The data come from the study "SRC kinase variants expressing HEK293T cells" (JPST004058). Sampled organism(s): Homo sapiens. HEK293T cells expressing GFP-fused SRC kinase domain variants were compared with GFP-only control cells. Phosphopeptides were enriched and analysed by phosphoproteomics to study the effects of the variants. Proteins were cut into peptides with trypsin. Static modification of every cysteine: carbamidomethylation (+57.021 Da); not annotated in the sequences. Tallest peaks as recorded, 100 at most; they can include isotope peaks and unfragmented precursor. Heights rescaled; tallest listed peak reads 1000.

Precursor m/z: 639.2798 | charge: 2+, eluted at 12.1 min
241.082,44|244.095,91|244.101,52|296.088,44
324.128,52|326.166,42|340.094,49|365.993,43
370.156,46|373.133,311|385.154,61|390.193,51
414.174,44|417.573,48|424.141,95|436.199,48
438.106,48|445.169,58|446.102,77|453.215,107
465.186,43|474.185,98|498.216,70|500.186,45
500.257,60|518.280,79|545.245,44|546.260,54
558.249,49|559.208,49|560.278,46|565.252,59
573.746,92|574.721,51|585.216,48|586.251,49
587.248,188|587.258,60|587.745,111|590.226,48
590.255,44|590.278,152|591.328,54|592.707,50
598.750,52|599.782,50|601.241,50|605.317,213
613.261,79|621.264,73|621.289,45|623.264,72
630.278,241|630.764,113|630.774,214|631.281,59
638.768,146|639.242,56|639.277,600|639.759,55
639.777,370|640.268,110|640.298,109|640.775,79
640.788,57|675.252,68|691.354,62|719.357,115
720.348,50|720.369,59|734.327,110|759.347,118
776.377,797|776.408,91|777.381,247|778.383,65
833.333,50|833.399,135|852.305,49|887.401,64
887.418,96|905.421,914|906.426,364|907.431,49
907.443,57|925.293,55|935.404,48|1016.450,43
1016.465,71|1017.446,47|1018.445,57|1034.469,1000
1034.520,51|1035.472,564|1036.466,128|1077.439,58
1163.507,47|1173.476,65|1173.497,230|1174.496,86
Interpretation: NEEEGNSEEIK
Certainty: almost certain
PTMs: none; Elemental formula: C50H80N14O25; Calculated monoisotopic mass: 1276.5419 Da; Bond coverage: 7 of 10; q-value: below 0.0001; Protein: CAAX prenyl protease 1 homolog (ZMPSTE24, O75844); Protein's organism: Homo sapiens; Order not shown by the fragments: E8-K11
Fragment ions: 244.095 = b2 | 373.133 = b3 | 453.215 = y8++ | 518.280 = y4 | 559.208 = b5 | 573.746 = y10-NH3++ | 605.317 = y5 | 630.278 = precursor-H2O++ | 630.764 = precursor-NH3++ | 630.774 = precursor-H2O++ M+1 | 631.281 = precursor-H2O++ M+2 | 639.277 = precursor++ | 639.777 = precursor++ M+1 | 719.357 = y6 | 759.347 = y7-NH3 | 776.377 = y7 | 777.381 = y7 M+1 | 778.383 = y7 M+2 | 887.418 = y8-H2O | 905.421 = y8 | 906.426 = y8 M+1 | 907.431 = y8 M+2 | 1016.450 = y9-H2O | 1017.446 = y9-NH3 | 1018.445 = y9-NH3 M+1 | 1034.469 = y9 | 1035.472 = y9 M+1 | 1036.466 = y9 M+2 | 1163.507 = y10